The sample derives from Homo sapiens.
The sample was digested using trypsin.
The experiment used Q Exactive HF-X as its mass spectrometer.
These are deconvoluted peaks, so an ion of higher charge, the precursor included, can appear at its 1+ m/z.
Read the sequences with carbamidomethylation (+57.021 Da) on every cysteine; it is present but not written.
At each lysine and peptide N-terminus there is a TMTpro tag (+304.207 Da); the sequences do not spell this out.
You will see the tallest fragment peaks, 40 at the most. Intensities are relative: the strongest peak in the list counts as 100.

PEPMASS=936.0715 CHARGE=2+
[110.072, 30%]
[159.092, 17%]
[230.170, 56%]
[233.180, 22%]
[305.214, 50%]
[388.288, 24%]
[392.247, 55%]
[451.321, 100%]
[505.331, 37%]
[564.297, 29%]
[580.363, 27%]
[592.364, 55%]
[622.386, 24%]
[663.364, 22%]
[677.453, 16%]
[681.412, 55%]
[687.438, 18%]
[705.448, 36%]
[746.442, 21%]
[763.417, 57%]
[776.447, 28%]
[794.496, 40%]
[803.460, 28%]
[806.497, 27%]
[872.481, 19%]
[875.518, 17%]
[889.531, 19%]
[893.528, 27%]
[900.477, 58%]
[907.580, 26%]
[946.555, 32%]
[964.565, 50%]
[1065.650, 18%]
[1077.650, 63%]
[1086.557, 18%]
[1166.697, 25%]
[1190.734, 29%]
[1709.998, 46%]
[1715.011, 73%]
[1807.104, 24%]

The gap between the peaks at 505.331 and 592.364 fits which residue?
Subtraction gives 87.033, which matches the residue mass of serine (S) (87.032).

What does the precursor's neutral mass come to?
M = (m/z − 1.00728) × 2 = 1870.128 Da.

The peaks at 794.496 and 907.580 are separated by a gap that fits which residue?
A difference of 113.084 is observed; it matches leucine or isoleucine (L/I), residue mass 113.084.

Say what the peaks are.
* 305.214 = tag ion
* 392.247 = b1
* 451.321 = y1
* 505.331 = b2
* 580.363 = y2
* 592.364 = b3
* 677.453 = a4
* 681.412 = y3
* 687.438 = b4-H2O
* 705.448 = b4
* 794.496 = y4
* 806.497 = b5
* 875.518 = b6-H2O
* 893.528 = b6
* 907.580 = y5
* 946.555 = b7-H2O
* 964.565 = b7
* 1065.650 = y7
* 1077.650 = b8
* 1166.697 = y8
* 1190.734 = b9

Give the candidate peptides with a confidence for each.
1. SISITSALLTEK (confidence 0.99)